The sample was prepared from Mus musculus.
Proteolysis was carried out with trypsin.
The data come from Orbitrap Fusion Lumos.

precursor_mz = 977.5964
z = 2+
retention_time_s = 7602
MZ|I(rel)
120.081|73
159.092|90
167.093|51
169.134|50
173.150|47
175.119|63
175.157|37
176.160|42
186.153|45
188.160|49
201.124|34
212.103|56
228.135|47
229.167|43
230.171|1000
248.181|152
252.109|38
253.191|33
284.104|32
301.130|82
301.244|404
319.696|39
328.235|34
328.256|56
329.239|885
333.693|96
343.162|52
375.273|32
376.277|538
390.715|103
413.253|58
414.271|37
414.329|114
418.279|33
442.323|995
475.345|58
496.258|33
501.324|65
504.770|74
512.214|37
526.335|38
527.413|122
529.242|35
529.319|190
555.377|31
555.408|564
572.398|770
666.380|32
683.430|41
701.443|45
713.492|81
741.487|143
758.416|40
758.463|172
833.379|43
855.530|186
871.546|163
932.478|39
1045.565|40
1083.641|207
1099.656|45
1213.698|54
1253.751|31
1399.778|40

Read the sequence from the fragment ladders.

The precursor ion (m/z 977.5964, charge 2+) has a neutral mass of 1953.178 Da.

y-ion series, C-terminus onward, starting at 19.018 (water plus a proton):
y1 376.277: +357.259 = K(+229.16)
y2 475.345: +99.068 = V
y3 572.398: +97.053 = P
y4 701.443: +129.045 = E
y5 758.463: +57.020 = G
y6 871.546: +113.083 = L/I
y8 1099.656: +228.110 = possibly D + L/I, or E + V, or M + P
y9 1213.698: +114.042 = N
y10 1399.778: +186.080 = W
From the last y ion to the intact peptide (MH+): 554.41 = residues not identified by this step

b ladder (N-terminus first), start = proton (1.007):
b1 329.239: +328.232 = V with the terminal +229.16
b2 442.323: +113.084 = L/I
b3 555.408: +113.085 = L/I
b4 741.487: +186.079 = W
b5 855.530: +114.043 = N
b7 1083.641: +228.111 = possibly D + L/I, or E + V, or M + P
b9 1253.751: +170.110 = possibly A + V, or G + L/I

Result: [TMT6plex]-VLLWN{228.111}LGEPVK[TMT6plex], incomplete where a mass is shown. Each L may be isoleucine.

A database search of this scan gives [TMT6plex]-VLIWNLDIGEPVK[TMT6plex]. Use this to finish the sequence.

LD weighs 228.111, for the gap of 228.111.
Calculated mass 1953.170 Da; observed 1953.178 Da.

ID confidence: secure, 99%
Peaks accounted for: 376.277 (y_1), 475.345 (y_2), 572.398 (y_3), 701.443 (y_4), 758.463 (y_5), 871.546 (y_6), 1099.656 (y_8), 1213.698 (y_9), 1399.778 (y_10), 329.239 (b_1), 442.323 (b_2), 555.408 (b_3), 741.487 (b_4), 855.530 (b_5), 1083.641 (b_7), 1253.751 (b_9), 555.377 (y_3-NH3), 683.430 (y_4-H2O), 301.244 (a_1), 414.329 (a_2), 527.413 (a_3), 713.492 (a_4), 228.135 (int(NL)), 301.130 (int(WN)), 343.162 (int(NLD)), 413.253 (int(LIW)), 529.242 (int(WNLD)), 159.092 (imm. W), 230.171 (cleaved tag)